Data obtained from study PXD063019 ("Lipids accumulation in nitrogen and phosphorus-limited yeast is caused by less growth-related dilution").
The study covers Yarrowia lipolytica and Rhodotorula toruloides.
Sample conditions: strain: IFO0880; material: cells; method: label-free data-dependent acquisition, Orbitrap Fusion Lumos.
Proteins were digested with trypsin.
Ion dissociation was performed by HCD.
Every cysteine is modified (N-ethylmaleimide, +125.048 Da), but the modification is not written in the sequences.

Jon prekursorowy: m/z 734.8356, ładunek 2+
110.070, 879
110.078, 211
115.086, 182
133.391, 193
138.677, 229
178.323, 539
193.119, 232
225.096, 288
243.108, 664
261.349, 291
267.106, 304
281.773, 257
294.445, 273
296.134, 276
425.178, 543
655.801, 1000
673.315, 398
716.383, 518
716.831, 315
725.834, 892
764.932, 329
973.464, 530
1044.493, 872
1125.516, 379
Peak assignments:
243.108 y2
673.315 y6
973.464 y9
1044.493 y10
655.801 y12^2
296.134 b3
425.178 b4
1125.516 b11
225.096 y2-H2O
725.834 prec-H2O^2
110.070 imm(H)
Top hit: ASHEANSVSELTHS
Estimated confidence: almost certain, 99%
Calculated mass: 1467.6590 Da | Mass error: -1.6 ppm | Explained intensity: 63% | Termini: one end was not made by the enzyme | Residues whose order the peaks leave open: A1-S2, N6-V8, S9-L11, H13-S14